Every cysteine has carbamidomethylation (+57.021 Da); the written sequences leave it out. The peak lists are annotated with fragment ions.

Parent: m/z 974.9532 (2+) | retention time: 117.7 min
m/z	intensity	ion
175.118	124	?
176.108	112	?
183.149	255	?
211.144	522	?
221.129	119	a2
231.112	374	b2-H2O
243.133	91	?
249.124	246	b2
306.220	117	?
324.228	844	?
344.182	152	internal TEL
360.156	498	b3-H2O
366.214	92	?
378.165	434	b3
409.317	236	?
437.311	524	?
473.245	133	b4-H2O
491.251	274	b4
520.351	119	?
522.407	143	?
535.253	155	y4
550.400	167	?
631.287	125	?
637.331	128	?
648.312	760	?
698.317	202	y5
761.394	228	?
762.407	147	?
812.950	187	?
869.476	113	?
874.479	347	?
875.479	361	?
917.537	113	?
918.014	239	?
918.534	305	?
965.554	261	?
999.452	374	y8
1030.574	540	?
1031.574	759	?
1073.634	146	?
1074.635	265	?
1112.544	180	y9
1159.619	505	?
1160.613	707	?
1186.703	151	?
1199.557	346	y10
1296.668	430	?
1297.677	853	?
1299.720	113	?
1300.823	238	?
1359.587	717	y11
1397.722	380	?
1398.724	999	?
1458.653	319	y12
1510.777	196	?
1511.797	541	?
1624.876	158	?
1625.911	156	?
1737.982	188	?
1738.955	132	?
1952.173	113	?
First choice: FTELVCSLSDVYQMEK
Estimated probability: 0.99
Competing matches: none close
Precursor error: -2.0 ppm
Explained intensity: 24%
Bond coverage: 9 of 15
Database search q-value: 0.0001
Protein match: Protein-tyrosine kinase 2-beta (PTK2B, Q14289)
Location: 672-687
Taxon: Homo sapiens
Neutral mass: 1947.892 Da
Order not fixed by the main ion series: F1-T2, S9-V11, Q13-K16
Likely also present: LPLLLTHEGVLLPGSTMR, 2+, precursor 974.06. Ions: y1 175.118, b2 211.144, b3 324.228, b4 437.311, y6 648.312, y7 761.394, y8 874.479, y10 1030.574, b10 1073.634, y11 1159.619, y12 1296.668, y13 1397.722

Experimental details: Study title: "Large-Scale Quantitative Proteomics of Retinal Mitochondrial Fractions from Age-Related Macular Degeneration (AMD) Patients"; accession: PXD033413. Sampled organism(s): Homo sapiens. Proteins were digested with trypsin. The spectra were recorded on Orbitrap Fusion Lumos.